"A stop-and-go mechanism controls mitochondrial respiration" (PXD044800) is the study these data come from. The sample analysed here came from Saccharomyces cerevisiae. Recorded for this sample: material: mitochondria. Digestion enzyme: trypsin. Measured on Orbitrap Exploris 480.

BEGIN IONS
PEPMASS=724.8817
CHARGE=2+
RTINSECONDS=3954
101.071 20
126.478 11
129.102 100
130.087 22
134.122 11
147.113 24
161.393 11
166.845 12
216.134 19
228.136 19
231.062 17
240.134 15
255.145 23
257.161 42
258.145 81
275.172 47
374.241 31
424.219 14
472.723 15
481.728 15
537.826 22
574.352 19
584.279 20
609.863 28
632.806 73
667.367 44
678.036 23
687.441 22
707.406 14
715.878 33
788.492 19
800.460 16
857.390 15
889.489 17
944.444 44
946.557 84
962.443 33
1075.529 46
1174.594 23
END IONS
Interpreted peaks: y1 +K at 147.113 | y2 +Q at 275.172 | y3 +V at 374.241 | y5 +SL at 574.352 | y6 +L at 687.441 | y7 +T at 788.492 | y9 +GT at 946.557 | y10^2+ +K at 537.826 | y12^2+ +GS at 609.863 | y13^2+ +D at 667.367 | b2 +DD at 231.062 | b10 at 962.443 | b10^2+ at 481.728 | b11 +L at 1075.529 | b12 +V at 1174.594 | y1-18 at 129.102 | y1-17 at 130.087 | y2-18 at 257.161 | y2-17 at 258.145 | b10-18^2+ at 472.723 | prec-18^2+ at 715.878 | internal-SK at 216.134 | internal-VQ at 228.136 | Q immonium at 101.071
Assignment: DDGSKGTTLSLVQK [99%]
Modified residues: none; Elemental formula: C60H105N17O24; Calculated mass: 1447.7518 Da; Backbone bonds with an ion: 11 of 13; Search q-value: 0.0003; Organism: Saccharomyces cerevisiae; Measured neutral mass: 1447.749 Da; Residues whose order the peaks leave open: G3-S4, G6-T7